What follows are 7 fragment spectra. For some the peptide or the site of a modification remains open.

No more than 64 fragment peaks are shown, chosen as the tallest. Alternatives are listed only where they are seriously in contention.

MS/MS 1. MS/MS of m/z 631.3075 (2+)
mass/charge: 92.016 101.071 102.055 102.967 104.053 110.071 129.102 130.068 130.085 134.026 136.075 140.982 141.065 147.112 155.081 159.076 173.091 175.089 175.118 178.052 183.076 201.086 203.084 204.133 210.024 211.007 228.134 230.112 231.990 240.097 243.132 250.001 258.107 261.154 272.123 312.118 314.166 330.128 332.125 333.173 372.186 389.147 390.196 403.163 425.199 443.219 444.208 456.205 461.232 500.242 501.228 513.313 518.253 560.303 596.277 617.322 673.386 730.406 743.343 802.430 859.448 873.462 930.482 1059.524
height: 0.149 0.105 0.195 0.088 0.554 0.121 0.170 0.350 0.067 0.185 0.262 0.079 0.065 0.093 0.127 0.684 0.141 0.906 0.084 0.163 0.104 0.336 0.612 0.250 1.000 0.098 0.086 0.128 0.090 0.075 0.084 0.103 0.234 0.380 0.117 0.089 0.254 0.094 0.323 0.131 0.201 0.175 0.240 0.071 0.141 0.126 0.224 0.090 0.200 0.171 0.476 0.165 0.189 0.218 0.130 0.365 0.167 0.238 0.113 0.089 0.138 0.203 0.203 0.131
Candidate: MAEAELVQE[Carbamidomethyl]GK 70%
Peak assignments:
imm. Q 101.071
imm. E 102.055
imm. M 104.053
y1-H2O 129.102
y1-NH3 130.085
y1 147.112
a2 175.089
b2 203.084
y2 204.133
internal-AEA 272.123
internal-EAE-H2O 312.118
internal-EAE 330.128
b3 332.125
y3-H2O 372.186
y3 390.196
b4 403.163
y4-H2O 500.242
y4-NH3 501.228
y4 518.253
y5 617.322
y6 730.406
y7 859.448
y8 930.482
y9 1059.524

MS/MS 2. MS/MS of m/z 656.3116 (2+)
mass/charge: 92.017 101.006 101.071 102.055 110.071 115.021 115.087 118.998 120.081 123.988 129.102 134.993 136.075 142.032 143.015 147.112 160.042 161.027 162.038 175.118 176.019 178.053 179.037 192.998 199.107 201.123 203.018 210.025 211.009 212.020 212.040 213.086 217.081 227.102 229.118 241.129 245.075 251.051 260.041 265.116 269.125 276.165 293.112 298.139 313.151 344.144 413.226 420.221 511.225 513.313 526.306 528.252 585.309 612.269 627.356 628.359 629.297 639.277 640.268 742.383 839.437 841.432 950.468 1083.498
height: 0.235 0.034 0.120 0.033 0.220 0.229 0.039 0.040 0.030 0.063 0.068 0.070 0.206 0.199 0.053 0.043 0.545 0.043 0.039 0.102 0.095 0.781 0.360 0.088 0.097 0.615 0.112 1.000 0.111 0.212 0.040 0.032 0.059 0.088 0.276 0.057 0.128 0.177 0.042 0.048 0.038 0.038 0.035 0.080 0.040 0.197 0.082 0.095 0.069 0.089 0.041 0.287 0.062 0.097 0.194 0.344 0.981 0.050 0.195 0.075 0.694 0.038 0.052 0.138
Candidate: DLDEPDTLHTR 99%
Precursor error: -1.2 ppm
Peak assignments:
imm. E 102.055
imm. H 110.071
y1 175.118
a2 201.123
b2 229.118
y2 276.165
b3 344.144
y3 413.226
y7++ 420.221
y4 526.306
y5 627.356
y6 742.383
y7 839.437
y8-H2O 950.468
y9 1083.498

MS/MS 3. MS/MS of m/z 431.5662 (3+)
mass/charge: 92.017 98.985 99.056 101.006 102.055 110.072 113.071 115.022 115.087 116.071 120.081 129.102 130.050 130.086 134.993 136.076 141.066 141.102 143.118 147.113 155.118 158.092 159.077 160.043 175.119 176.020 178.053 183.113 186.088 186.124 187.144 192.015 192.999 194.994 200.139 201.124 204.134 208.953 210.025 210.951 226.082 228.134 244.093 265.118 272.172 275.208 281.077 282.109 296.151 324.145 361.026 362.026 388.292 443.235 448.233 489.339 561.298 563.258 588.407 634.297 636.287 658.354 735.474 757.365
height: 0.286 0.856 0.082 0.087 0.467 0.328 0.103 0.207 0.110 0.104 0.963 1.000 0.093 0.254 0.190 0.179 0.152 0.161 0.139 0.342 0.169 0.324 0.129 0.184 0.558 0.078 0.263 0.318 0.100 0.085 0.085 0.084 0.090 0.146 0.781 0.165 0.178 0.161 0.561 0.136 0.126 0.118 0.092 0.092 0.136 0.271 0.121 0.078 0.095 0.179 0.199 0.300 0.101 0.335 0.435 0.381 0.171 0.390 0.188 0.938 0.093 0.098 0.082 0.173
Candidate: NAENEFVTIKK 99%
Precursor error: -0.3 ppm
Peak assignments:
imm. E 102.055
imm. F 120.081
y1-H2O 129.102
y1-NH3 130.086
y1 147.113
a2 158.092
b2 186.088
y2 275.208
y3 388.292
y4 489.339
y5 588.407
y6 735.474

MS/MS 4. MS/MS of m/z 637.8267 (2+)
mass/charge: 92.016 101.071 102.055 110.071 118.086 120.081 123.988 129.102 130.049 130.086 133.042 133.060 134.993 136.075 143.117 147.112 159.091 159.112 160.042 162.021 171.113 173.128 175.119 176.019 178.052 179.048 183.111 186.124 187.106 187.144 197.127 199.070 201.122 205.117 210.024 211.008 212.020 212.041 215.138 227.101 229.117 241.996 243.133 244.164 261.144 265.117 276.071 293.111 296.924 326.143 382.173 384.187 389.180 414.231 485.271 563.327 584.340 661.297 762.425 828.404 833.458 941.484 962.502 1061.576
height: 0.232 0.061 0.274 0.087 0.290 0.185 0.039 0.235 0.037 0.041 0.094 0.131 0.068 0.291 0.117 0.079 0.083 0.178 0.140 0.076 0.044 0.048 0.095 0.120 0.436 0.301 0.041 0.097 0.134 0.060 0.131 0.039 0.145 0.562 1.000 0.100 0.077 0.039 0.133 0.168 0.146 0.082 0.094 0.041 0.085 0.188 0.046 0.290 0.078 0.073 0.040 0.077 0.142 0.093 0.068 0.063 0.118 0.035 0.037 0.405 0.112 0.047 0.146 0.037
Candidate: LGKDAVEDLESV 99%
Precursor error: -1.0 ppm
Peak assignments:
imm. E 102.055
y1 118.086
a2 143.117
b2 171.113
y2-H2O 187.106
y2 205.117
b4 414.231
b5 485.271
b6 584.340
b8 828.404
b9 941.484

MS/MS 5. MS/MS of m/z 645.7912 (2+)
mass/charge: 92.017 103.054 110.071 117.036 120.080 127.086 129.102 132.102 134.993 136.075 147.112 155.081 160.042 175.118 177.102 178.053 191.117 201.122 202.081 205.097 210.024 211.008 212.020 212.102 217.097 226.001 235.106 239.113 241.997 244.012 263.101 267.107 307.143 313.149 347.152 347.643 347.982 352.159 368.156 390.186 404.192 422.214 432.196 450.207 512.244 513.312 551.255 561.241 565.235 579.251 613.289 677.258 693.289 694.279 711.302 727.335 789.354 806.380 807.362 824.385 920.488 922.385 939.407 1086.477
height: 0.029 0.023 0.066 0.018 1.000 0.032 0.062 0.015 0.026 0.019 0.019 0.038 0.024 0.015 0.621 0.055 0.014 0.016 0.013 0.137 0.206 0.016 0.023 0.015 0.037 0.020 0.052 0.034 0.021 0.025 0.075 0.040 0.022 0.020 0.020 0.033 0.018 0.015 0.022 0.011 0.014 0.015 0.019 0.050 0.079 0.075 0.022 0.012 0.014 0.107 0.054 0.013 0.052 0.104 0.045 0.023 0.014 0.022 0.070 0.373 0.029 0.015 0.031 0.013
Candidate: GFFDPNTHENL 99%
Precursor error: +0.1 ppm
Peak assignments:
imm. H 110.071
imm. F 120.080
y1 132.102
a2 177.102
b2 205.097
internal-PN 212.102
internal-FD-CO 235.106
internal-TH 239.113
internal-FD 263.101
internal-HE 267.107
y5++ 307.143
internal-PNT 313.149
b3 352.159
internal-THE 368.156
internal-PNTH 450.207
y4 512.244
internal-PNTHE 579.251
y5 613.289
internal-PNTHEN 693.289
y6 727.335
y7-H2O 806.380
y7-NH3 807.362
y7 824.385
y8-NH3 922.385
y8 939.407
y9 1086.477

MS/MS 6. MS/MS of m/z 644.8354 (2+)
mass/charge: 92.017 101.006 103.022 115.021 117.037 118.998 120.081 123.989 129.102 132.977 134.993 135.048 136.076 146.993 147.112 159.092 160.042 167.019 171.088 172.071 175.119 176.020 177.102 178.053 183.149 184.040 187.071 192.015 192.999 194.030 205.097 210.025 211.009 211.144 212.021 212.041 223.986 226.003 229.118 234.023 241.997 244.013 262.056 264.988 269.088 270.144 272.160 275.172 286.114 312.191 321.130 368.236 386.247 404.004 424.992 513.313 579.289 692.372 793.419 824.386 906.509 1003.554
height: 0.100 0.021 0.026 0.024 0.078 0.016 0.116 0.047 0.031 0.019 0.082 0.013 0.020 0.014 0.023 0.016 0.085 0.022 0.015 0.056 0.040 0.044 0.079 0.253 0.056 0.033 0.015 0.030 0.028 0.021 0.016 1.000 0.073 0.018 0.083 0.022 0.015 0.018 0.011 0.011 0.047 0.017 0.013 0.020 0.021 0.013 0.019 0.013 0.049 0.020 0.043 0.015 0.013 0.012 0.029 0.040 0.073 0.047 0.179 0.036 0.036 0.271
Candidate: NGNPITIFQER 99%
Precursor error: -0.7 ppm
Peak assignments:
imm. F 120.081
b2 172.071
y1 175.119
b3-NH3 269.088
b3 286.114
internal-PIT 312.191
y4 579.289
y5 692.372
y6 793.419
y7 906.509
y8 1003.554

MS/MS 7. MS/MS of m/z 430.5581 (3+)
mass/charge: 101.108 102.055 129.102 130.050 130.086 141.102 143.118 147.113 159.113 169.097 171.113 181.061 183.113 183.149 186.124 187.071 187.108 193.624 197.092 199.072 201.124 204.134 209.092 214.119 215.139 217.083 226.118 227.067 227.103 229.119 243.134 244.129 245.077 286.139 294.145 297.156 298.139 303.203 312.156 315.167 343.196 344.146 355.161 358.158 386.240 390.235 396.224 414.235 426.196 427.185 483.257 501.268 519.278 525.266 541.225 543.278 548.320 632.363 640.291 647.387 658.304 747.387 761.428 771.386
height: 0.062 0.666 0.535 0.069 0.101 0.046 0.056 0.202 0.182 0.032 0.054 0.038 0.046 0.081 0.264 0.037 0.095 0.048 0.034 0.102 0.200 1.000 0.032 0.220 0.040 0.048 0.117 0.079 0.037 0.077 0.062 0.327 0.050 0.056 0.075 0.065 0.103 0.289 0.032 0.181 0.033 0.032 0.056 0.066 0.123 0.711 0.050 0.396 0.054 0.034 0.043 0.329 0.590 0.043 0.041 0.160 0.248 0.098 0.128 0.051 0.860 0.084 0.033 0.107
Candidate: KDAVEDLESVGK 99%
Precursor error: +1.1 ppm
Peak assignments:
a1 101.108
imm. E 102.055
y1-H2O 129.102
y1-NH3 130.086
internal-AV-CO 143.118
y1 147.113
internal-AV 171.113
y2-H2O 186.124
internal-DA 187.071
y2-NH3 187.108
internal-ES-H2O 199.072
internal-VE-CO 201.124
y2 204.134
internal-LE-CO 215.139
internal-ES 217.083
b2-H2O 226.118
internal-ED-H2O 227.067
b2-NH3 227.103
internal-VE 229.119
internal-LE 243.134
b2 244.129
internal-ED 245.077
internal-DAV 286.139
b3-H2O 297.156
b3-NH3 298.139
y3 303.203
b3 315.167
internal-VED 344.146
internal-EDL 358.158
a4 386.240
y4 390.235
b4-H2O 396.224
b4 414.235
y5-H2O 501.268
y5 519.278
b5-H2O 525.266
b5 543.278
y6 632.363
b6-H2O 640.291
b6 658.304
y7 747.387
b7 771.386

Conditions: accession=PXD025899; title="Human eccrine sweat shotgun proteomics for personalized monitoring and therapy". Sample: Homo sapiens. Enzyme: trypsin. Acquisition was done on Q Exactive Plus. Peaks come from MaxQuant's processed lists, in which most multiply charged fragments are given as 1+.